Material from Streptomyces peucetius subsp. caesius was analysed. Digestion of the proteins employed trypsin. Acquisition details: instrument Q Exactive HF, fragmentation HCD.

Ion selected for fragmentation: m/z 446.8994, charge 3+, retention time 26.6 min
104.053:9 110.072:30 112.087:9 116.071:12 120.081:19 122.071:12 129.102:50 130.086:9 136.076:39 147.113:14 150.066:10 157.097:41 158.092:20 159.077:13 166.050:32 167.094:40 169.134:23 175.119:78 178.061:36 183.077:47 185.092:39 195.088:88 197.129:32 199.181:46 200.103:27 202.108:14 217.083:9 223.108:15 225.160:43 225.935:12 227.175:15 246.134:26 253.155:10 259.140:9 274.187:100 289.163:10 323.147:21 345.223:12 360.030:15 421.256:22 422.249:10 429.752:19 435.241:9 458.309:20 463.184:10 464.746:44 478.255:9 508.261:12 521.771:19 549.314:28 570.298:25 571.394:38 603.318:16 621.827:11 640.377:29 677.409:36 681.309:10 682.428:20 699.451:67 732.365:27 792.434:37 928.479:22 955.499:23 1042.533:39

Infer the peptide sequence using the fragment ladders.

Taking the precursor at m/z 446.8994 with its charge of 3+, we get a neutral mass of 1337.676 Da.

y series, read from the C-terminus, starting from water plus a proton (19.018):
y1 175.119: +156.101 = R
y2 274.187: +99.068 = V
y3 421.256: +147.069 = F
y4 549.314: +128.058 = Q
y5 677.409: +128.095 = K
y6 792.434: +115.025 = D
y7 955.499: +163.065 = Y
y8 1042.533: +87.034 = S
Last y -> MH+ (whole peptide): 296.15 = an unassigned stretch

Partial sequence: <296.15>SYDKQFVR.

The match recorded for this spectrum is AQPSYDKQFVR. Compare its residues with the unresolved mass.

The gap of 296.15 is AQP, calculated 296.148.
Its calculated mass is 1337.673 Da, and the precursor gives 1337.676.

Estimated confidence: very strong
What each peak is: y1 (175.119), y2 (274.187), y3 (421.256), y4 (549.314), y5 (677.409), y6 (792.434), y7 (955.499), y7++ (478.255), y8 (1042.533), y8++ (521.771), y9++ (570.298), b2 (200.103), y1-NH3 (158.092), b2-NH3 (183.077), PSYD internal (463.184), Imm-R-NH3 (112.087), Imm-F (120.081), Imm-Y (136.076)